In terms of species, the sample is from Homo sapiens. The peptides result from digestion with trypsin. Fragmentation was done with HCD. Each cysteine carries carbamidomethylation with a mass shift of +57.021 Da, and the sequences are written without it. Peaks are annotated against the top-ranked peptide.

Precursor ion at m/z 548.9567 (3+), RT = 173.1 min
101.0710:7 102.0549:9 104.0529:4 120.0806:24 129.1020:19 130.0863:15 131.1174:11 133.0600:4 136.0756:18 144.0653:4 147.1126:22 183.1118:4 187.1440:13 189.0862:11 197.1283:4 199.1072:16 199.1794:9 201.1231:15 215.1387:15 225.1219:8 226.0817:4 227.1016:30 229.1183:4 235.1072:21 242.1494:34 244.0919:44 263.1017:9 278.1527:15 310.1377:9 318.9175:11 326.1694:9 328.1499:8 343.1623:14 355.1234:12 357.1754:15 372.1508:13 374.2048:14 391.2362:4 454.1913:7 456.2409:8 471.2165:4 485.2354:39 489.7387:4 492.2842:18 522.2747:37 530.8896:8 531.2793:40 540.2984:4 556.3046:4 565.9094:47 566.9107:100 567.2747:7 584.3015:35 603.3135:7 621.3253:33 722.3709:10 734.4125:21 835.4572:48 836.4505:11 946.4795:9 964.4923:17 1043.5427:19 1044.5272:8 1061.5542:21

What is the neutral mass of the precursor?
1643.848 Da = 3 × (m/z − 1.00728).

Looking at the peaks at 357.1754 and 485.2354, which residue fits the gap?
Gap of 128.0600 observed, consistent with residue mass 128.0586 for glutamine (Q).

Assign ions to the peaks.
147.1126	y1
278.1527	y2
391.2362	y3
492.2842	y4
621.3253	y5
734.4125	y6
835.4572	y7
964.4923	y8
1061.5542	y9
531.2793	y9 2+
242.1494	b2
357.1754	b3
485.2354	b4
584.3015	b5
129.1020	y1-H2O
130.0863	y1-NH3
603.3135	y5-H2O
1043.5427	y9-H2O
1044.5272	y9-NH3
522.2747	y9-H2O 2+
225.1219	b2-NH3
567.2747	b5-NH3
556.3046	a5
187.1440	internal TI-CO
197.1283	internal VP
199.1072	internal PE-CO
215.1387	internal TI
227.1016	internal PE
244.0919	internal QD
310.1377	internal PET-H2O
326.1694	internal VPE
328.1499	internal PET
343.1623	internal DQV
372.1508	internal QDQ
471.2165	internal QDQV
101.0710	imm(Q)
102.0549	imm(E)
104.0529	imm(M)

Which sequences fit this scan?
- LQDQVPETIETLMK, 0.99

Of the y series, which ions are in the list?
y1, y2, y3, y4, y5, y6, y7, y8 and y9.

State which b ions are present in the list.
b2, b3, b4 and b5.

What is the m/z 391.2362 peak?
You are looking at y3 at m/z 391.2362, which corresponds to the last 3 residues (LMK), charge 1+.

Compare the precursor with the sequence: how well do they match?
The calculated m/z comes out at 548.9553, for an error of +2.6 ppm.